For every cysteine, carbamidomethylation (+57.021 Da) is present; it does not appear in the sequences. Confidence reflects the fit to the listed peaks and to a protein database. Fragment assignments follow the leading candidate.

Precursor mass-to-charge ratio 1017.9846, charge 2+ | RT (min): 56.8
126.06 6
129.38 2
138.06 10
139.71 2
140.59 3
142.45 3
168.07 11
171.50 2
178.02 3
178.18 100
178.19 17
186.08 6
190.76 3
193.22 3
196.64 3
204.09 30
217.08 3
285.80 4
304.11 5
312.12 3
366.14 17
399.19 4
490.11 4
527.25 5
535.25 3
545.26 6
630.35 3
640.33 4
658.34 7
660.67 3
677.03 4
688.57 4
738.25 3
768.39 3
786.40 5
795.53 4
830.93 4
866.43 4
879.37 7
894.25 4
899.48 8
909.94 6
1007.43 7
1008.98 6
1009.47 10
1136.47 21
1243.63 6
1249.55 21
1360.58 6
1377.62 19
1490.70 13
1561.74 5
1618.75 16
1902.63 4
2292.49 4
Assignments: y10 1136.47 | y11 1249.55 | y12 1377.62 | y15 1618.75 | y13 1490.70 | parent-NH3²⁺ 1009.47 | b9 899.48 | y9 1007.43 | y8 879.37 | b7 658.34 | b6 545.26 | y12-NH3 1360.58 | y17²⁺ 909.94 | b12 1243.63 | parent-H2O²⁺ 1008.98 | b8 786.40 | y14 1561.74 | b3 304.11 | b6-H2O 527.25 | b7-H2O 640.33 | b4-H2O 399.19 | y16²⁺ 866.43 | b8-H2O 768.39 | a7 630.35 | b2 217.08
Leading candidate: SESIGALQIEQSEESDQGK [secure, 99%]
Modified residues: none
Molecular formula: C82H135N23O37
Calculated mass: 2033.9389 Da
Error: +7.7 ppm
Share of listed intensity explained: 43%
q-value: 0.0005
Precursor neutral mass: 2033.955 Da

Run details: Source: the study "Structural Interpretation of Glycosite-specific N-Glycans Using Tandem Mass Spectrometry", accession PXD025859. Sample details: organism: Mus musculus; material: brain; treatment: fucosidase. Proteins were digested with trypsin. Which instrument and fragmentation? Orbitrap Fusion Lumos and HCD.